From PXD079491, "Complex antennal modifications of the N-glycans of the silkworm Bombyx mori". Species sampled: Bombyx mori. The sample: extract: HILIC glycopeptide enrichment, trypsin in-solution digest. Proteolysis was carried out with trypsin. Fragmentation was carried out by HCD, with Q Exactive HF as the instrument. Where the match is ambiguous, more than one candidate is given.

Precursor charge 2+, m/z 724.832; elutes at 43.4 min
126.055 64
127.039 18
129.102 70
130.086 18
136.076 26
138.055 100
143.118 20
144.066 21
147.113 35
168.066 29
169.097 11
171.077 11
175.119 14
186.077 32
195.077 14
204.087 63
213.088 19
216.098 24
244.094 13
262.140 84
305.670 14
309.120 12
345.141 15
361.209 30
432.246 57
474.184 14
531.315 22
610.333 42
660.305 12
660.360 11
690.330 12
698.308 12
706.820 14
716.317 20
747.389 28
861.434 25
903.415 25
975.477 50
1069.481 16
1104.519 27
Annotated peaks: 147.113 = y1 +K; 262.140 = y2 +D; 361.209 = y3 +V; 432.246 = y4 +A; 531.315 = y5 +V; 660.360 = y6 +E; 747.389 = y7 +S; 861.434 = y8 +N; 975.477 = y9 +N; 1104.519 = y10 +E; 660.305 = y12++ +TN; 345.141 = b3 +[+42.0106]-STN; 474.184 = b4 +E; 129.102 = y1-H2O; 130.086 = y1-NH3; 213.088 = b2-H2O; 716.317 = prec-NH3++; 216.098 = internal TN; 244.094 = internal NE
Candidate: [+42.0106]-STNENNSEVAVDK
Match confidence: secure
Molecular formula: C57H93N17O27; Monoisotopic mass: 1447.6427 Da; Explained intensity: 50%; Backbone bonds with an ion: 11 of 12; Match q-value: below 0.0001; Source protein: Uncharacterized protein (101744904, A0A8R1WIU2); Precursor neutral mass: 1447.649 Da